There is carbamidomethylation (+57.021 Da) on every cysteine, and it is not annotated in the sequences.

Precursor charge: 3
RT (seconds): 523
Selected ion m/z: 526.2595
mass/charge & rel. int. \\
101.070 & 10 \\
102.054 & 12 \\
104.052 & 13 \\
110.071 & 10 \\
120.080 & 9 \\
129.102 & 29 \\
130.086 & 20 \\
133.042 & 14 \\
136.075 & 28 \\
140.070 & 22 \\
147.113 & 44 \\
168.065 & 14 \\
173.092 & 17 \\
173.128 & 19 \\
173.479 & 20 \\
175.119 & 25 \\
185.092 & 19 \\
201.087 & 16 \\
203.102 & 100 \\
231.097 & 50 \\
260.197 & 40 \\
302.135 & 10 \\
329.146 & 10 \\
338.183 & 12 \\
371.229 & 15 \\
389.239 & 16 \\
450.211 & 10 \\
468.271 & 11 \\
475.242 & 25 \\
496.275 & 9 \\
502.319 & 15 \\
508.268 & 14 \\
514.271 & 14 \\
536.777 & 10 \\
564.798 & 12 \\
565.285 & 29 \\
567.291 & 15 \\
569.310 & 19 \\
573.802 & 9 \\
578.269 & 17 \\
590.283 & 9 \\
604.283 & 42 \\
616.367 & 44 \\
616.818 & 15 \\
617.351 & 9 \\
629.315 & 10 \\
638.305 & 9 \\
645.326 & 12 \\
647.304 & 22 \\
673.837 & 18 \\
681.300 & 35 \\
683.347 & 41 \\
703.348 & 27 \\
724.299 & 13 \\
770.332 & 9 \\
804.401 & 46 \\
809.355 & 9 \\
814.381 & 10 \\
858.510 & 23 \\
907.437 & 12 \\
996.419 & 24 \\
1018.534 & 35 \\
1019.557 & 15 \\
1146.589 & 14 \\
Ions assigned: 101.070 = Imm-Q; 102.054 = Imm-E; 129.102 = y1-H2O; 130.086 = y1-NH3; 133.042 = Imm-C(cam); 147.113 = y1; 203.102 = a2; 231.097 = b2; 260.197 = y2; 302.135 = b3; 329.146 = internal-AEQ; 371.229 = y3-H2O; 389.239 = y3; 502.319 = y4; 564.798 = y8-H2O^2; 565.285 = y8-NH3^2; 573.802 = y8^2; 616.367 = y5; 629.315 = y9-H2O^2; 673.837 = y10^2; 858.510 = y6; 1018.534 = y7; 1146.589 = y8
Candidates, best first:
1. TEAEQCK(gg)NLELK (prob. 99%)
Modified residues: a diglycine remnant of ubiquitin on K7 | Formula: C64H109N19O25S | Theoretical neutral mass: 1575.7563 Da | Matched intensity: 44% | Backbone bonds with an ion: 10 of 11 | From protein: U5 small nuclear ribonucleoprotein 200 kDa helicase (Snrnp200, Q6P4T2) | Protein positions: 764-775 | Organism: Mus musculus | Observed mass: 1575.757 Da | Order not shown by the fragments: T1-E2

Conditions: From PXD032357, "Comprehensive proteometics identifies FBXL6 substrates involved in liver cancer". The origin of the sample is Mus musculus. Conditions of this sample: material: liver tissue; health: tumour-adjacent tissue. Digested with trypsin. Fragment spectra were generated by HCD and measured on Orbitrap Fusion.